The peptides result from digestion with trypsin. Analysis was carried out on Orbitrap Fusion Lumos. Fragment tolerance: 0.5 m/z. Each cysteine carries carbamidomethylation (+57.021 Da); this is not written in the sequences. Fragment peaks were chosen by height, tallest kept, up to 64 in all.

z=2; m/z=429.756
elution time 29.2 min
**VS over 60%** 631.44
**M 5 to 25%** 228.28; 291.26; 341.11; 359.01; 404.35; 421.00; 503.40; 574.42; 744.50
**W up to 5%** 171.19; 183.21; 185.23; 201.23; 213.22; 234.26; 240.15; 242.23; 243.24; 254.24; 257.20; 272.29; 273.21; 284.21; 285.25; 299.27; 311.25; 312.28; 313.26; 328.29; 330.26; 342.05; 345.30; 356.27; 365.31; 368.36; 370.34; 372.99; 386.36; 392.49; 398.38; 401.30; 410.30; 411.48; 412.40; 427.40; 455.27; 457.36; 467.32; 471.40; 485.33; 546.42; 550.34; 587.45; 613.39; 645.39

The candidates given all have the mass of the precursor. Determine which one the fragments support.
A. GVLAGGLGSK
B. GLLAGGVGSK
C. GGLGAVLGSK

(C)
b and y ion matches: 7 for A, 6 for B and 13 for C.

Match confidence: high
Ions assigned: 631.44 y7, 574.42 y6, 404.35 y4, 503.40 y5, 291.26 y3, 421.00 precursor-18^2, 228.28 b3, 744.50 y8, 372.99 y8^2, 328.29 a5, 613.39 y7-18, 285.25 b4, 234.26 y2, 356.27 b5, 485.33 y5-18